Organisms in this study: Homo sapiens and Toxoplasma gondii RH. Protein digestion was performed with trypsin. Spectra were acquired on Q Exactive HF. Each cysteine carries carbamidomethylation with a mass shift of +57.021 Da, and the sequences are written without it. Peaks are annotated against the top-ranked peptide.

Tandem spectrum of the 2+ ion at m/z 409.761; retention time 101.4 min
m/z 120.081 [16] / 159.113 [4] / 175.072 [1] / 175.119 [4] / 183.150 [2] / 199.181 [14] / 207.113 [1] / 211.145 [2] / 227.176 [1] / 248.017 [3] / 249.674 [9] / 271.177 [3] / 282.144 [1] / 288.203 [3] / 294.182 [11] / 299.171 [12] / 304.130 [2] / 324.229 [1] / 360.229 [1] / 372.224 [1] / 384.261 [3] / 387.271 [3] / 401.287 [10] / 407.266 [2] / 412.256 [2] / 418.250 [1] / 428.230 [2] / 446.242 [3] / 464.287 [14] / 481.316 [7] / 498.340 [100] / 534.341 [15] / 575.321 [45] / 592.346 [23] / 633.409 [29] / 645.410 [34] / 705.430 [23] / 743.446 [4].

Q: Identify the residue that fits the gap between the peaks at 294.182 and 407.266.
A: Between the peaks lies a gap of 113.084, matching leucine or isoleucine (L/I), for which the residue mass is 113.084.

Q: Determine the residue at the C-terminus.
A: Lysine, i.e. K.

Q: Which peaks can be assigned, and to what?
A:
ion	m/z
y2	294.182
y3	407.266
y4	464.287
y5	592.346
y6	705.430
b2	227.176
b4	412.256
y5-NH3	575.321
a2	199.181
a4	384.261
internal-IQG	299.171
internal-QGLF	446.242
imm F	120.081

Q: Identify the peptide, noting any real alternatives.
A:
  LIQGLFK [0.99]

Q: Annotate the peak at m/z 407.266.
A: The peak at m/z 407.266 is assigned to y3, which represents the last 3 residues (LFK), charge 1+.

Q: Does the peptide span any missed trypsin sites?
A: Zero.